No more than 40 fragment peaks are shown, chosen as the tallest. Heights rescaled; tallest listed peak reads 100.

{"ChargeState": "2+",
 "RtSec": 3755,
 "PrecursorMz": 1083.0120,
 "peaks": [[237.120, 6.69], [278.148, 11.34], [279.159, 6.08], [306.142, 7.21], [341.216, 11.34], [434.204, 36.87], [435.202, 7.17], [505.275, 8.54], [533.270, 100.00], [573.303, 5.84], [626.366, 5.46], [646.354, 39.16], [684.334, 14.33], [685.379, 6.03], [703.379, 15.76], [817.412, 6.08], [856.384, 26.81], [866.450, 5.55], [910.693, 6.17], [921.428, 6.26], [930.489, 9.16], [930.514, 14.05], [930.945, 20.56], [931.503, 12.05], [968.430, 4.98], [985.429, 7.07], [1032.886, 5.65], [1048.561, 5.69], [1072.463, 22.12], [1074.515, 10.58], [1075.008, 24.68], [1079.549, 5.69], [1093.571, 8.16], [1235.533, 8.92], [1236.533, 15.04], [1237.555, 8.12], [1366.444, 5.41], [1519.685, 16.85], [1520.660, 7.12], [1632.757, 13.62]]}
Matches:
* (cam)-TFQVLGNLYSEGDC(cam)TYLK (75%)
Observed mass: 2164.009 Da
Ions assigned: a(2) (278.148); b(2) (306.142); internal QVL (341.216); b(3) (434.204); a(4) (505.275); b(4) (533.270); b(5) (646.354); y(5) (684.334); b(6)-H2O (685.379); b(6) (703.379); b(7) (817.412); y(7) (856.384); y(16)-H2O 2+ (921.428); b(8) (930.514); y(8) (985.429); y(9) (1072.463); precursor-NH3 2+ (1074.515); precursor-NH3 2+ isotope (1075.008); b(9) (1093.571); y(10) (1235.533); y(13) (1519.685); y(14) (1632.757)

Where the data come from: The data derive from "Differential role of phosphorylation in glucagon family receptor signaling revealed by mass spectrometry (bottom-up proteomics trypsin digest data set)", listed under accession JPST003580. Taxon: Homo sapiens. Sample conditions: strain: FreeStyle 293-F; material: cells; treatment: biotinylated GCGR agonist; dose: 1 µM; time: 10 min. Proteolytic enzyme: trypsin.